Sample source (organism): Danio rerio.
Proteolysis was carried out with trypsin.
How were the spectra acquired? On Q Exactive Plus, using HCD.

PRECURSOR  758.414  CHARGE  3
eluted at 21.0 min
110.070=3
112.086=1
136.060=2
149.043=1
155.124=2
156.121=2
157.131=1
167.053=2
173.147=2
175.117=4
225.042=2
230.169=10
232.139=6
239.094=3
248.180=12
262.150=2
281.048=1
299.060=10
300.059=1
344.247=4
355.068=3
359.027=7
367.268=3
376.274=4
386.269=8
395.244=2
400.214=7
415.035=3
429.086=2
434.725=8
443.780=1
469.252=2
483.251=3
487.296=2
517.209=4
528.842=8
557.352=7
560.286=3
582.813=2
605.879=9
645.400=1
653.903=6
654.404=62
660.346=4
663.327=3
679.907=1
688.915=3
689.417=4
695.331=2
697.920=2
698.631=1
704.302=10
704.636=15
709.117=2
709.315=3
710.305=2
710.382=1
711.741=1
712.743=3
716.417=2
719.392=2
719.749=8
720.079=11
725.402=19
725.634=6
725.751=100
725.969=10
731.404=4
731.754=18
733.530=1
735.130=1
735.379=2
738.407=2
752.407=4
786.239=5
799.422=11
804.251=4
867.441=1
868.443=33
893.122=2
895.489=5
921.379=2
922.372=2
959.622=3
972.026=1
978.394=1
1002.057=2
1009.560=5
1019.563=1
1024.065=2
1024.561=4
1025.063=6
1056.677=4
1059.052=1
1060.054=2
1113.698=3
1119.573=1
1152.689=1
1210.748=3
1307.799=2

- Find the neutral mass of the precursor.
  First m/z − 1.00728, then × 3: 2272.220 Da.

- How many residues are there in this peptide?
  It has 15 residues.

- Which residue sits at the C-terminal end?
  Lysine (K).

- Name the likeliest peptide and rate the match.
  1. [TMT6plex]-RPSGGDS[Phospho]PPGPPEK[TMT6plex]K[TMT6plex]	99%

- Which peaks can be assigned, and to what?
    112.09 R-NH3 immonium
  230.17 whole tag
  367.27 y(2) 2+
  376.27 y(1)
  386.27 b(1)
  400.21 b(6) 2+
  434.73 b(7)-H3PO4 2+
  483.25 b(8)-H3PO4 2+
  528.84 y(5) 2+
  557.35 y(6) 2+
  560.29 b(10)-H3PO4 2+
  605.88 y(7) 2+
  645.40 y(8)-H2O 2+
  654.40 y(8) 2+
  688.92 y(9)-H3PO4 2+
  689.42 y(9)-H3PO4 2+ isotope
  725.75 precursor-H3PO4 3+
  733.53 y(2)
  752.41 precursor-H2O 3+
  799.42 b(6)
  868.44 b(7)-H3PO4
  895.49 y(14)-H3PO4 2+
  959.62 y(4)
  1056.68 y(5)
  1113.70 y(6)
  1119.57 b(10)-H3PO4
  1210.75 y(7)
  1307.80 y(8)

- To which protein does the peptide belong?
  E3 ubiquitin protein ligase (rnf40, A0AB32U5A5), residues 15 to 29.

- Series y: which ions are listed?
  y1, y2, y4, y5, y6, y7 and y8.

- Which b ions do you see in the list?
  b1 and b6.

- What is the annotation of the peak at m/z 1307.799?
  The peak at m/z 1307.799 is assigned to y(8), which represents the last 8 residues (PPGPPEKK), charge 1+.